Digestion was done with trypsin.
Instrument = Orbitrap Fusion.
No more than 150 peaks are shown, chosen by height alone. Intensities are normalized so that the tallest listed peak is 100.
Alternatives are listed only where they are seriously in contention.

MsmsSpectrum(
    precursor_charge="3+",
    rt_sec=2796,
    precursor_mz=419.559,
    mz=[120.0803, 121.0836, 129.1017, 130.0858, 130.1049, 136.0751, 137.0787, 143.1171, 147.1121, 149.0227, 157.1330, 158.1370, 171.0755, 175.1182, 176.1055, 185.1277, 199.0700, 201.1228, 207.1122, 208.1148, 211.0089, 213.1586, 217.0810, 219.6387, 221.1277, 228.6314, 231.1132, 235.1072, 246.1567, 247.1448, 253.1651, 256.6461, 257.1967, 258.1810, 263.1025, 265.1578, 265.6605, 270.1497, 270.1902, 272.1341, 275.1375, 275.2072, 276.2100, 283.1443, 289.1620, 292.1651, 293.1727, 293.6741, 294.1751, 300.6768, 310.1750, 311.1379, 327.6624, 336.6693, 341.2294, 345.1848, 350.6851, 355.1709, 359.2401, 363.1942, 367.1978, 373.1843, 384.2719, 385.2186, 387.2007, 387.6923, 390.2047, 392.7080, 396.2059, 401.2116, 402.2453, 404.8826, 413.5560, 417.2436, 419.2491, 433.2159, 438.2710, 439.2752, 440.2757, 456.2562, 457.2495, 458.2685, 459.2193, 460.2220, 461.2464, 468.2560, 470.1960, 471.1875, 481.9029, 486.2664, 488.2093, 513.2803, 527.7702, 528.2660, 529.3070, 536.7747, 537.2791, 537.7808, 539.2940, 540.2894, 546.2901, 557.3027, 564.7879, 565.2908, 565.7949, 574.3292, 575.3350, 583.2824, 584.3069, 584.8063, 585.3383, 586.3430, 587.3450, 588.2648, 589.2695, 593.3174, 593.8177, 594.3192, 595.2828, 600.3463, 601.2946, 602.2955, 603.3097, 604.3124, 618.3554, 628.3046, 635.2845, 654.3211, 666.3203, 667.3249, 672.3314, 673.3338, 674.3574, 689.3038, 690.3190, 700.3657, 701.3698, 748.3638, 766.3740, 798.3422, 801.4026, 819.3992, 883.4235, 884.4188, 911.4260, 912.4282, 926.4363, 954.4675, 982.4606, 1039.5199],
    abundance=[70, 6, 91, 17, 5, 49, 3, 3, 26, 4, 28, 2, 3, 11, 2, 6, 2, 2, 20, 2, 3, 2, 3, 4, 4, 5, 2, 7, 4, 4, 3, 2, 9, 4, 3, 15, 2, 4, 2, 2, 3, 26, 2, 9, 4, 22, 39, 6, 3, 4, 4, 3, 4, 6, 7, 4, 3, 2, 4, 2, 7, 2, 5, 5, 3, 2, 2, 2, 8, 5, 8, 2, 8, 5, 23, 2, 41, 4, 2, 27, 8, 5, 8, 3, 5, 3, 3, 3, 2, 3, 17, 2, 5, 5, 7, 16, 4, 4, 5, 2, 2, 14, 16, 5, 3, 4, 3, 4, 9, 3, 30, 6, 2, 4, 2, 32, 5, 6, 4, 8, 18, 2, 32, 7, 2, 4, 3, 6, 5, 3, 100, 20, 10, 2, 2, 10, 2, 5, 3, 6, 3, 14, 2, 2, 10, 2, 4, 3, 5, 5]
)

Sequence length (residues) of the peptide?
A total of 10 residues.

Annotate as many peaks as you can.
147.1121 = y1 +K; 275.2072 = y2 +K; 438.2710 = y3 +Y; 219.6387 = y3++; 585.3383 = y4 +F; 293.1727 = y4++; 700.3657 = y5 +D; 350.6851 = y5++; 401.2116 = y6++ +T; 536.7747 = y8++ +RD; 593.3174 = y9++ +L; 185.1277 = b2 +AL; 341.2294 = b3 +R; 456.2562 = b4 +D; 228.6314 = b4++; 557.3027 = b5 +T; 672.3314 = b6 +D; 336.6693 = b6++; 819.3992 = b7 +F; 982.4606 = b8 +Y; 129.1017 = y1-H2O; 130.0858 = y1-NH3; 257.1967 = y2-H2O; 258.1810 = y2-NH3; 527.7702 = y8-H2O++; 584.3069 = y9-H2O++; 539.2940 = b5-H2O; 270.1497 = b5-H2O++; 654.3211 = b6-H2O; 327.6624 = b6-H2O++; 157.1330 = a2; 529.3070 = a5; 954.4675 = a8; 413.5560 = parent-H2O+++; 199.0700 = int DT-H2O; 217.0810 = int DT; 235.1072 = int DF-CO; 263.1025 = int DF; 270.1902 = int LR; 272.1341 = int RD; 283.1443 = int FY-CO; 292.1651 = int YK; 311.1379 = int FY; 355.1709 = int RDT-H2O; 373.1843 = int RDT; 385.2186 = int LRD; 486.2664 = int LRDT; 488.2093 = int RDTD; 120.0803 = imm. F; 136.0751 = imm. Y; 121.0836 = imm. F iso1; 130.1049 = y1-H2O iso1; 137.0787 = imm. Y iso1; 158.1370 = a2 iso1; 276.2100 = y2 iso1; 293.6741 = y4++ iso1; 294.1751 = y4++ iso2; 439.2752 = y3 iso1; 440.2757 = y3 iso2; 537.2791 = y8++ iso1; 537.7808 = y8++ iso2; 584.8063 = y9-H2O++ iso1; 586.3430 = y4 iso1; 587.3450 = y4 iso2; 593.8177 = y9++ iso1; 594.3192 = y9++ iso2; 673.3338 = b6 iso1; 701.3698 = y5 iso1

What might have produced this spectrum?
ALRDTDFYKK (confidence 0.99)